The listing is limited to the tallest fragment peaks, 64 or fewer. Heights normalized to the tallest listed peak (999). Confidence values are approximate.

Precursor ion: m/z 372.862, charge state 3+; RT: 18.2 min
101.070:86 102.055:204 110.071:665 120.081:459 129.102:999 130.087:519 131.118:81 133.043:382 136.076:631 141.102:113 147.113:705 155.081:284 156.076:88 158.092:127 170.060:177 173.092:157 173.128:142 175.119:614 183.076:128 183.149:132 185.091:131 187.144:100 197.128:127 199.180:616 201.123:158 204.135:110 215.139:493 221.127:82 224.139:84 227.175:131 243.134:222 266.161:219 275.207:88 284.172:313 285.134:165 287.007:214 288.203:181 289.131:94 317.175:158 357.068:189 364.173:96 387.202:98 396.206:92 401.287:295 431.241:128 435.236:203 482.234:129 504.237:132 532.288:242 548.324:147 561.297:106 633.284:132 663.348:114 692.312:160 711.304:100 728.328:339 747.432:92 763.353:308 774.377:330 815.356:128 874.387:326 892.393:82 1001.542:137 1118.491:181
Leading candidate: DPLQDIC(+57.02)KK
Match confidence: 0.99
Calculated monoisotopic mass: 1115.5645 Da
Explained intensity: 27%
Bond coverage: 7 of 8
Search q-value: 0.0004
Protein match: Glucose 1,6-bisphosphate synthase (Pgm2l1, Q8CAA7)
Residues: 230-238
Measured neutral mass: 1115.564 Da
Residues the ladder does not order: P2-L3
Ion assignments: Q immonium (101.070), y1-18 (129.102), y1-17 (130.087), C(cam) immonium (133.043), y1 (147.113), a2 (185.091), y2 (275.207), y6-18^2+ (387.202), y6^2+ (396.206), y3 (435.236), y4 (548.324), y5 (663.348), y6-17 (774.377), y8 (1001.542)
Another precursor seems to contribute: LLEAC(+57.02)TFHK [z=3] - b2 (227.175), y2 (284.172), y3 (431.241), y4 (532.288), y5 (692.312), y6 (763.353), y7 (892.393)

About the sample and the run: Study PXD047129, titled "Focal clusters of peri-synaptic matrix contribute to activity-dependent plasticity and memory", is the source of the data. Sample from Mus musculus. The digesting enzyme was trypsin. The instrument used was Q Exactive HF.